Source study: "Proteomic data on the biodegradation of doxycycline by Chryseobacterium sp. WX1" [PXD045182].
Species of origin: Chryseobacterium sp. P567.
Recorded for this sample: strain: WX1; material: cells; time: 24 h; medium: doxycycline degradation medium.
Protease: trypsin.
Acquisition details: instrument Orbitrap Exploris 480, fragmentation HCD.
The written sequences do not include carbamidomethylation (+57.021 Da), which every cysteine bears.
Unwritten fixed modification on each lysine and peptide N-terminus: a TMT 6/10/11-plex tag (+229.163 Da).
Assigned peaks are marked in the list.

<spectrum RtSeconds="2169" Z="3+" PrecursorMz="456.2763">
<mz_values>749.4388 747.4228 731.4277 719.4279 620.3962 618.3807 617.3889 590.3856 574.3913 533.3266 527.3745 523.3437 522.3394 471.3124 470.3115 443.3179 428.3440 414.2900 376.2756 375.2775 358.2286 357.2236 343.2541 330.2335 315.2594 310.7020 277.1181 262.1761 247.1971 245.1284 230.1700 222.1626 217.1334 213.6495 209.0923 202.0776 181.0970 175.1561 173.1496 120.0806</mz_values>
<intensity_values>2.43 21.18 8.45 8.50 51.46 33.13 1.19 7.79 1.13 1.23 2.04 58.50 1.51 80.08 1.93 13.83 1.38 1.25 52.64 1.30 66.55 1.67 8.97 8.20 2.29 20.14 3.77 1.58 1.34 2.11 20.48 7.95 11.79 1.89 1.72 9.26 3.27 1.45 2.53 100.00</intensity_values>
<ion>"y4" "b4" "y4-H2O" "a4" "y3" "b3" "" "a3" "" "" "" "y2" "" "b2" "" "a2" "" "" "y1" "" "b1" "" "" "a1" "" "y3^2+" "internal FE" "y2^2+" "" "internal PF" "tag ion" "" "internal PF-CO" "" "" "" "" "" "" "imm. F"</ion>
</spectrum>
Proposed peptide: QIFEPFK, probability 0.99
Formula: C61[13C]8H105N11[15N]2O15
Intensity explained: 91%
Backbone bonds with an ion: 6 of 6
Order taken from the database: none